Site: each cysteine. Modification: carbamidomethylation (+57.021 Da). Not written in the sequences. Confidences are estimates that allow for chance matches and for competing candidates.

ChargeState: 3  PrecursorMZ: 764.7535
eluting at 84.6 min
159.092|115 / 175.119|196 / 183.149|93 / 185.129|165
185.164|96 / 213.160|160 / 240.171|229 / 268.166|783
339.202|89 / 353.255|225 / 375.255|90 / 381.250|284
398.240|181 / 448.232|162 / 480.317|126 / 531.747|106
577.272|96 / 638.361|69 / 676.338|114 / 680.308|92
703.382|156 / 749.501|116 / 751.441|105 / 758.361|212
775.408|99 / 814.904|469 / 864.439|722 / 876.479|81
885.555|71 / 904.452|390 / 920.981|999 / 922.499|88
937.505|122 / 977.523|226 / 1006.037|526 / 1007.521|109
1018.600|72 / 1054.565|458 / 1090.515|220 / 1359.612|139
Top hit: AIPGIIVLRPGDAN(deam)EVVESWR, 98%
Share of listed intensity explained: 78% | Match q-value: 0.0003 | Taxon: Myxococcus xanthus
Peak annotations: {"imm. W": 159.092, "y1": 175.119, "b2": 185.129, "int(IV-CO)": 185.164, "int(IV)": 213.160, "int(IPG)": 268.166, "b4": 339.202, "int(IPGI)": 381.250, "y3": 448.232, "int(PGIIV)": 480.317, "y4": 577.272, "y5": 676.338, "y12^2": 680.308, "y13^2": 758.361, "y6": 775.408, "y14^2": 814.904, "y15^2": 864.439, "y7": 904.452, "y16^2": 920.981, "y17^2": 977.523, "y18^2": 1006.037, "y19^2": 1054.565, "y9": 1090.515, "y12": 1359.612}

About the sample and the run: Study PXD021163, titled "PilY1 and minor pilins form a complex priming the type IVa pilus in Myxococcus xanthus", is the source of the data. The sample was prepared from Myxococcus xanthus DK 1622. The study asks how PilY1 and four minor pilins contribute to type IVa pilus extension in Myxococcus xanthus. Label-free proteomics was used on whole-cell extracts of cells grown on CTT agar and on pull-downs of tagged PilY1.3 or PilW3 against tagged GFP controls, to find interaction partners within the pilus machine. The sample: strain: DK1622 derivative. Cleavage enzyme: trypsin. The instrument used was Q Exactive.